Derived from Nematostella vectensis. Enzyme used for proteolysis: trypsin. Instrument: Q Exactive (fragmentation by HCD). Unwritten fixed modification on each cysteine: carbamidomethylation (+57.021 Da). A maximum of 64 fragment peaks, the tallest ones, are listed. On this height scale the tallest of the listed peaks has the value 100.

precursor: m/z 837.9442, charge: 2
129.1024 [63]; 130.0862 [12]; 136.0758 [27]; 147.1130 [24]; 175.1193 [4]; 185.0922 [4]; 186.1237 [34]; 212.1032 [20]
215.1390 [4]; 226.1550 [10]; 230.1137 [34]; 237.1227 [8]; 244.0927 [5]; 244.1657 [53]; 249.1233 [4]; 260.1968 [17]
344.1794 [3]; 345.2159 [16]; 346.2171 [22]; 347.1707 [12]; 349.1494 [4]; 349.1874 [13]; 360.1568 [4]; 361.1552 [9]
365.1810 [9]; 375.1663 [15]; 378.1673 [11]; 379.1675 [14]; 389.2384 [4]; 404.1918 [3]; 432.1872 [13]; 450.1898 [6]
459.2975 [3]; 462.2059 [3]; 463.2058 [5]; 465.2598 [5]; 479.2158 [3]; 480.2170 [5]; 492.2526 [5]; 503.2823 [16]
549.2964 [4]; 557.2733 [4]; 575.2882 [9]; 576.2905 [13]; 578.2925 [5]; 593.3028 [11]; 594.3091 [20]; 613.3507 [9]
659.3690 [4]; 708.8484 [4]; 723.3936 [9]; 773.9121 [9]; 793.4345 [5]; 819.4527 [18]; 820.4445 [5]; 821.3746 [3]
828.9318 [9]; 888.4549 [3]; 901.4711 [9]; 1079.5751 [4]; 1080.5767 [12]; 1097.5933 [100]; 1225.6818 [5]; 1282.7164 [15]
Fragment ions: 1097.59 [y10], 129.10 [y1-H2O], 230.11 [b3], 186.12 [int(GK)], 136.08 [imm Y], 147.11 [y1], 212.10 [b3-H2O], 260.20 [y2], 503.28 [y4], 375.17 [b4-H2O], 1282.72 [y12], 349.19 [int(YGK)], 432.19 [b5-H2O], 1080.58 [y10-NH3], 130.09 [y1-NH3], 226.16 [int(KP)], 723.39 [y13²⁺], 901.47 [y8], 773.91 [y14²⁺], 613.35 [y11²⁺], 828.93 [prec-H2O²⁺], 244.09 [int(NE)], 578.29 [b6], 1225.68 [y11], 659.37 [y6], 1079.58 [y10-H2O], 549.30 [y10²⁺], 389.24 [y3], 888.45 [b9]
Proposed peptide: GATYGKPVNQGVNELK (confident)
Elemental formula: C73H119N21O24
Monoisotopic mass: 1673.8737 Da
Bonds covered: 12 of 15
Precursor neutral mass: 1673.874 Da
Order not fixed by the main ion series: G1-A2, P7-V8, G11-V12